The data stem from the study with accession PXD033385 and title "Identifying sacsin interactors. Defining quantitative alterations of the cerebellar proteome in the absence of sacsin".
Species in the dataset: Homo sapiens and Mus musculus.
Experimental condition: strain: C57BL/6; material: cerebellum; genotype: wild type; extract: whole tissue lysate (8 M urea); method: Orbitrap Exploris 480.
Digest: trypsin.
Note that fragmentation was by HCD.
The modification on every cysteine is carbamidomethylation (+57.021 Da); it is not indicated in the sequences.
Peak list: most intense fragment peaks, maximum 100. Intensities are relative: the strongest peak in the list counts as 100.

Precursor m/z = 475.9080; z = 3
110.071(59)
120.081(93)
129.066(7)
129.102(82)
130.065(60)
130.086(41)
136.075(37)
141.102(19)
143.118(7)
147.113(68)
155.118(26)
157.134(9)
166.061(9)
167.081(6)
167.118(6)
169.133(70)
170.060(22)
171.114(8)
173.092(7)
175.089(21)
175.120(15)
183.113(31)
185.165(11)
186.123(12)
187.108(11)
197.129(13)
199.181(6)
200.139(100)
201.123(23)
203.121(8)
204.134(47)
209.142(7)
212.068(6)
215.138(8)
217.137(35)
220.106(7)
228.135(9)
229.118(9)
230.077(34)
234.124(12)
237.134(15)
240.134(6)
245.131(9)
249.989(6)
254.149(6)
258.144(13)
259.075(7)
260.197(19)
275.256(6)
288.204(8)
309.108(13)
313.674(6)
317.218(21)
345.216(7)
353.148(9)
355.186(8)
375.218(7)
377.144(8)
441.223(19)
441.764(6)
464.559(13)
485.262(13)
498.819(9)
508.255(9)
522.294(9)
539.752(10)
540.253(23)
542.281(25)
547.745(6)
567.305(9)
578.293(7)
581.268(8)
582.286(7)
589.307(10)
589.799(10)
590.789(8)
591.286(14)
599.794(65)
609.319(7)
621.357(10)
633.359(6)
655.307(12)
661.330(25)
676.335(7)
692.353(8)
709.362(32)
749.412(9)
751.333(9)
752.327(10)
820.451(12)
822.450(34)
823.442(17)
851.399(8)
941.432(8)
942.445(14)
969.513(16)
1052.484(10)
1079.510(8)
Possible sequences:
* NIDNFLNRYEK (prob. 99%)
Calculated monoisotopic mass: 1424.7048 Da; Matched intensity: 38%; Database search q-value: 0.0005
Labelled peaks: y1 +K 147.113; y5 709.362; y5^2 355.186; y6 +L 822.450; y7 +F 969.513; y7^2 485.262; y8^2 +N 542.281; y9^2 +D 599.794; b2 +NI 228.135; y1-18 129.102; y1-17 130.086; y2-18 258.144; y4-17 578.293; y9-18^2 590.789; y9-17^2 591.286; a2 200.139; int DNF 377.144; immonium F 120.081; immonium Y 136.075